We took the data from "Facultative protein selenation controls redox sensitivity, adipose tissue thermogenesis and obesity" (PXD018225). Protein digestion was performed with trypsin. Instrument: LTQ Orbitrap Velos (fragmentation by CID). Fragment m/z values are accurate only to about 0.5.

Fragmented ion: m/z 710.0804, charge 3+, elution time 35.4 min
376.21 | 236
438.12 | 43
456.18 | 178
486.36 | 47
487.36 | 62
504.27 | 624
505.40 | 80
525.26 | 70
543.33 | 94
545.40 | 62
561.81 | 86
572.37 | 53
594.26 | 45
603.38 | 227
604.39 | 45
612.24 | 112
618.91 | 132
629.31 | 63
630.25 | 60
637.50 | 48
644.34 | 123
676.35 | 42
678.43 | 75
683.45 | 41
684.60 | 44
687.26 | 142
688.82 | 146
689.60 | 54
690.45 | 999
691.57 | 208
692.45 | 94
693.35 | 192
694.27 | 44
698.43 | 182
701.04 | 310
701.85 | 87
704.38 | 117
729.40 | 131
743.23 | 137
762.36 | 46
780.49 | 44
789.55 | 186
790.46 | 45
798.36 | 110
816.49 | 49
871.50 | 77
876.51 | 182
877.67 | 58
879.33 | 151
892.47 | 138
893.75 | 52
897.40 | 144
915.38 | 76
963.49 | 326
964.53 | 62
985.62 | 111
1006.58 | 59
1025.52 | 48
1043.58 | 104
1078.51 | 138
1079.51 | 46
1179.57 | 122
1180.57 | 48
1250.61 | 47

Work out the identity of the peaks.
504.27 (b7 2+), 693.35 (b10 2+), 892.47 (b6), 743.23 (y7 or b11 2+), 618.91 (y11 2+), 644.34 (y6), 704.38 (precursor-H2O 3+), 985.62 (y9), 561.81 (y10 2+), 871.50 (y8), 678.43 (b4), 629.31 (b9 2+), 545.40 (y5), 1006.58 (b7), 572.37 (b8 2+), 676.35 (y12 2+)

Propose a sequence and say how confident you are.
[TMT6plex]-HLVVVDNHNQVVGLVTR
Match confidence: 0.99
Other possibilities: none

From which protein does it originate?
H(+)/Cl(-) exchange transporter 7 (Clcn7, O70496), residues 766 to 782.

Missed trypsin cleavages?
There are none.

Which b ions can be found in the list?
b4, b6, b7, b8, b9 and b10.